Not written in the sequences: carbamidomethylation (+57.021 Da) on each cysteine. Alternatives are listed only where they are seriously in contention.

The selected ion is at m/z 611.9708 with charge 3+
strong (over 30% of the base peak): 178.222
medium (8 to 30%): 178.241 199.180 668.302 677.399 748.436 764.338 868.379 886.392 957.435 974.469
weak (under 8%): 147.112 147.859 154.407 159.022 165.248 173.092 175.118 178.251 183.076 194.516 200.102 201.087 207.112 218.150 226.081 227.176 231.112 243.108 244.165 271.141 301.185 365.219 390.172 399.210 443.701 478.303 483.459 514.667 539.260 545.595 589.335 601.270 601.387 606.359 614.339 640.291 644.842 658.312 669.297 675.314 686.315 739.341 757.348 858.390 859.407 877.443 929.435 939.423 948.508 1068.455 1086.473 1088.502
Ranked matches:
#1 EAERAEAEAEAAQIFAK, 99%
Modifications: none
Precursor mass error: +0.1 ppm
Intensity explained: 39%
Bonds covered: 12 of 16
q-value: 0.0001
Observed mass: 1832.891 Da
Residues the ladder does not order: E1-A2, E3-E6
Ions assigned:
| m/z | ion |
|---|---|
| 886.392 | b(8) |
| 677.399 | y(6) |
| 748.436 | y(7) |
| 668.302 | b(6)-H2O |
| 868.379 | b(8)-H2O |
| 957.435 | b(9) |
| 201.087 | b(2) |
| 739.341 | b(7)-H2O |
| 1086.473 | b(10) |
| 757.348 | b(7) |
| 686.315 | b(6) |
| 173.092 | a(2) |
| 365.219 | y(3) |
| 478.303 | y(4) |
| 939.423 | b(9)-H2O |
| 858.390 | a(8) |
| 218.150 | y(2) |
| 147.112 | y(1) |
| 539.260 | b(5)-H2O |
| 183.076 | b(2)-H2O |
| 606.359 | y(5) |
| 929.435 | a(9) |
| 658.312 | a(6) |
| 948.508 | y(9) |
| 589.335 | y(5)-NH3 |
| 271.141 | AAQ internal |
| 443.701 | b(8)++ |
| 1068.455 | b(10)-H2O |

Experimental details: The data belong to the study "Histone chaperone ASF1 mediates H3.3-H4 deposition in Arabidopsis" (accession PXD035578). This one is from Arabidopsis thaliana. Co-immunoprecipitation of epitope-tagged ASF1 from young inflorescences; urea digestion with Lys-C and trypsin; C18 desalting; 140 min nano-LC gradient on an in-house ReproSil C18 column; Orbitrap Fusion/Lumos MS/MS. The proteins had been digested by trypsin. The method of fragmentation was HCD.